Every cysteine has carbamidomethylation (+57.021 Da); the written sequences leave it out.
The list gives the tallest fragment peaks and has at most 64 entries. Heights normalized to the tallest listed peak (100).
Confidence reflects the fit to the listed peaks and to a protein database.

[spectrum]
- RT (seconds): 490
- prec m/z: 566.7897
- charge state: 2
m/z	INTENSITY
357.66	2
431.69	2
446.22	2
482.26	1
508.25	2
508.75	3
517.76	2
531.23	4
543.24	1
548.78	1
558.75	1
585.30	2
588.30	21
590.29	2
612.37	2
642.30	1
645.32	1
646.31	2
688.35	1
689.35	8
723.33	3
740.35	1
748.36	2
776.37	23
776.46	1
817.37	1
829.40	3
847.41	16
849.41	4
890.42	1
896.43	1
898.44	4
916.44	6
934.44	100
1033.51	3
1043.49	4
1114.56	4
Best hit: VVSASTPSEGAK [almost certain, 99%]
Modifications: none
Theoretical neutral mass: 1131.5772 Da
Bonds covered: 6 of 11
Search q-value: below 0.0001
Organism: Periconia digitata
Measured neutral mass: 1131.565 Da
Order not shown by the fragments: P7-K12
Peak assignments:
508.25: y11-H2O++
508.75: y11-NH3++
588.30: y6+
689.35: y7+
776.37: y8+
829.40: y9-H2O+
847.41: y9+
916.44: y10-H2O+
934.44: y10+
1033.51: y11+

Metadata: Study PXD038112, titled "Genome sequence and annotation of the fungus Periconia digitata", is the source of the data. The origin of the sample is Periconia digitata. Sample conditions: strain: Y3 (CNCM I-4278); material: mycelium. Protease used: trypsin. Acquisition instrument: timsTOF Pro.